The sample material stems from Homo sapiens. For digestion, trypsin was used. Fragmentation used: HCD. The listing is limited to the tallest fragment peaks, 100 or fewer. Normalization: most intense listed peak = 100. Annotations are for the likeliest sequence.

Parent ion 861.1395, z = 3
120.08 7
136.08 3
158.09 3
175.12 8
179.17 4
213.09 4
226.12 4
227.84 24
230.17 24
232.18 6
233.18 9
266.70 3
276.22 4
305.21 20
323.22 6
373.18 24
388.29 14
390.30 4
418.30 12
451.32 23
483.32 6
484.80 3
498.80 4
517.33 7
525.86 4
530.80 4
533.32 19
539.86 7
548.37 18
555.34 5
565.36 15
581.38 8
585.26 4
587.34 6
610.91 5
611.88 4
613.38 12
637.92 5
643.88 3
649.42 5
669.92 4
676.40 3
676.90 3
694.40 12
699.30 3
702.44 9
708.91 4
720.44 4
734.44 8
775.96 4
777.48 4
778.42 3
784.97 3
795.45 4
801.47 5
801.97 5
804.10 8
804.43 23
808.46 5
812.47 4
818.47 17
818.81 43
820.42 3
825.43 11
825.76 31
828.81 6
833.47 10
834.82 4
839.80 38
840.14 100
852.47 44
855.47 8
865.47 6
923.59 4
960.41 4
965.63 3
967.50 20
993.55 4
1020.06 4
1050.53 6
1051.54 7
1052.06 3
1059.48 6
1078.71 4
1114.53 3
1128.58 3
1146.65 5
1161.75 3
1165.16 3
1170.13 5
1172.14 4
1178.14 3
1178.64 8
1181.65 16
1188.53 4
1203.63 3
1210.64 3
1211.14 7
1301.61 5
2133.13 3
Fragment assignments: y1 +K[+304.2071] 451.32, y2 +N 565.36, y3 +E 694.40, y4 +T 795.45, y5 +G 852.47, y6 +D 967.50, y7 +M[+15.9949] 1114.53, b1 +[+304.2071]-I 418.30, b2 +D 533.32, b3 +K[+304.2071] 965.63, b3(2+) 483.32, b4 +L 1078.71, b4(2+) 539.86, b5(2+) +M[+15.9949] 613.38, b6(2+) +I 669.92, b7(2+) +E 734.44, b9(2+) +M[+15.9949]D 865.47, y3-18 676.40, y4-17 778.42, y7-64 1050.53, b5-64 1161.75, a1 390.30, prec-64(3+) 839.80, prec-17(3+) 855.47, internal DK[+304.2071]LM[+15.9949] 808.46, cleaved tag 305.21, prec-64(3+) M+1 840.14, y7-64 M+1 1051.54
Call: [+304.2071]-IDK[+304.2071]LM[+15.9949]IEM[+15.9949]DGTENK[+304.2071]
Conf.: almost certain, 99%
Bond coverage: 13 of 13
Protein: Alpha-enolase (ENO1, P06733)
Protein's organism: Homo sapiens